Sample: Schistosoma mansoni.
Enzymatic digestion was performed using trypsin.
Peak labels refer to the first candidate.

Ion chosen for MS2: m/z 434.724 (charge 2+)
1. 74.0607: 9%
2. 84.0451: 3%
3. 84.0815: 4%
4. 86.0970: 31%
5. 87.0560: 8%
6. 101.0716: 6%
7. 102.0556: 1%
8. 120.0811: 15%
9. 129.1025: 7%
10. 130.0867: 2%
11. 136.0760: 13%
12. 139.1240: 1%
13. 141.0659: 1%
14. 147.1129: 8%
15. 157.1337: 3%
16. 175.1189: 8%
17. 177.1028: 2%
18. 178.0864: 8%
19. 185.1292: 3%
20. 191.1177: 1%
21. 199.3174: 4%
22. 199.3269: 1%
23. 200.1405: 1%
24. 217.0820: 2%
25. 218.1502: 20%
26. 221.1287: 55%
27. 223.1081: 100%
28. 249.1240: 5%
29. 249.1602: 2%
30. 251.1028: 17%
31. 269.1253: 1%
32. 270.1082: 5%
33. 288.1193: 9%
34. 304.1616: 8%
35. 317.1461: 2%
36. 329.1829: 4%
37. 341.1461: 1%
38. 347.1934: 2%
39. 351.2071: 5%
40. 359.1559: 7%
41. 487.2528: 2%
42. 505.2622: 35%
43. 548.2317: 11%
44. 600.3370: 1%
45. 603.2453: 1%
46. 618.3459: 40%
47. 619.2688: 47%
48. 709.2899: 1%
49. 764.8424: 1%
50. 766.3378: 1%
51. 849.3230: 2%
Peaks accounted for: y1 +K = 147.1129, y2 +A = 218.1502, y3 +E = 347.1934, y5 +AS = 505.2622, y6 +I = 618.3459, b2 +SY = 251.1028, y1-H2O = 129.1025, y1-NH3 = 130.0867, y2-H2O = 200.1405, y3-H2O = 329.1829, y5-H2O = 487.2528, y6-H2O = 600.3370, a2 = 223.1081, internal-IA-CO = 157.1337, internal-IA = 185.1292, internal-SE = 217.0820, internal-ASE-H2O = 270.1082, internal-ASE = 288.1193, internal-ASEA = 359.1559, immonium E-H2O = 84.0451, immonium K-NH3 = 84.0815, immonium L/I = 86.0970, immonium E = 102.0556, immonium Y = 136.0760
Peptide call: SYIASEAK
Confidence: firm, 99%
Intensity explained: 61%; Cleavages seen: 5 of 7; Order not shown by the fragments: S1-Y2, A4-S5